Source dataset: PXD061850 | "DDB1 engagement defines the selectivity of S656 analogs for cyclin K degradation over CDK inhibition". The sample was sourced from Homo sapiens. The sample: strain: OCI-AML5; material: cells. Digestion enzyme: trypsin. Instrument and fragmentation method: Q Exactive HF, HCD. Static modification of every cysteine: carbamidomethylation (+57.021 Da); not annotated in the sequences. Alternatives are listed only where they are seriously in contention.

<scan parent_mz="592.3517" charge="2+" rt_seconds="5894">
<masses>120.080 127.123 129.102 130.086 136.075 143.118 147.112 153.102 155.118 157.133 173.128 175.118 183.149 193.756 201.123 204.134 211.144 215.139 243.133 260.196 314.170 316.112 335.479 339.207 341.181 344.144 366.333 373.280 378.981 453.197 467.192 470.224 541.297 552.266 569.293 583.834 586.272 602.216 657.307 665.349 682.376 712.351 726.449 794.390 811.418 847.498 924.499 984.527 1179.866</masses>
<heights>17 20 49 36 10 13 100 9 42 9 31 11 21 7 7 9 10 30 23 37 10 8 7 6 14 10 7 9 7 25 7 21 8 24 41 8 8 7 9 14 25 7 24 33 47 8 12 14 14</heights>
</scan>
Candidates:
1. (+26)-KADEVLEILK (85%)
2. anything else (15%)
Modifications: an acetaldehyde adduct on the N-terminus; Calculated monoisotopic mass: 1182.6860 Da; Mass error: +2.4 ppm; Backbone bonds with an ion: 8 of 9; Protein's organism: Homo sapiens; Precursor neutral mass: 1182.689 Da; Order not fixed by the main ion series: A2-D3
Marked peaks: 147.11 (y1) | 260.20 (y2) | 373.28 (y3) | 155.12 (b1) | 341.18 (b3) | 470.22 (b4) | 569.29 (b5) | 682.38 (b6) | 811.42 (b7) | 924.50 (b8) | 129.10 (y1-H2O) | 130.09 (y1-NH3) | 453.20 (b4-NH3) | 552.27 (b5-NH3) | 665.35 (b6-NH3) | 794.39 (b7-NH3) | 127.12 (a1) | 541.30 (a5) | 583.83 (prec-NH3 2+) | 215.14 (int. LE-CO) | 243.13 (int. LE) | 316.11 (int. ADE) | 344.14 (int. DEV)